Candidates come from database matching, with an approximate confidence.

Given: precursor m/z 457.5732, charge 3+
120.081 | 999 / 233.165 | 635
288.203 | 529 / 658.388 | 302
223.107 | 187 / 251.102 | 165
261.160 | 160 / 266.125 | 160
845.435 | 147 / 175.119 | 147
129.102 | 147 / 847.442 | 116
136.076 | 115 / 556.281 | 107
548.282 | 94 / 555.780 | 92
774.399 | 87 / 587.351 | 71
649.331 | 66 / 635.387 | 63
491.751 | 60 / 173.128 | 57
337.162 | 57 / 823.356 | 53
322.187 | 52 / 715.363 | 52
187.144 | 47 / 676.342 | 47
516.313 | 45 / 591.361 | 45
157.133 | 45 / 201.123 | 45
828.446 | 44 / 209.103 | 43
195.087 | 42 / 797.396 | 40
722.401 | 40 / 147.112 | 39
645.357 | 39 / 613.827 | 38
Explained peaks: 175.119 y1 +R, 288.203 y2 +L, 516.313 y4 +LD, 645.357 y5 +E, 774.399 y6 +E, 845.435 y7 +A, 491.751 y8^2+ +H, 555.780 y10^2+ +AG, 261.160 b2 +FL, 233.165 a2, 195.087 int. GH, 209.103 int. HA, 266.125 int. AGH, 337.162 int. AGHA, 120.081 immonium F, 556.281 y10^2+ isotope
Match: FLAGHAEELDLR (0.99)
Elemental formula: C61H95N17O19; Mass error: -0.9 ppm; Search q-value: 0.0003; Source protein: Cytosol non-specific dipeptidase (pepD, P15288); Position in protein: 234-245; Organism: Escherichia coli

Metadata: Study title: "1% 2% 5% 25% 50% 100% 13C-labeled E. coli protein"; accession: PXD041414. Biological source: Escherichia coli. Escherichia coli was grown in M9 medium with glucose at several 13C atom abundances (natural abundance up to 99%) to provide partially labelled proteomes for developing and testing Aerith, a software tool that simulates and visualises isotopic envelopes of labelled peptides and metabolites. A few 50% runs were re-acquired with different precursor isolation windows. Sample conditions: material: cells; medium: M9 minimal medium with glucose; extract: TCA-acetone protein extract, FASP tryptic digest; treatment: 13C-glucose labelling; dose: 5% 13C atom abundance. The protein sample was treated with trypsin for digestion. MS2 spectra: HCD, acquired on Orbitrap Fusion.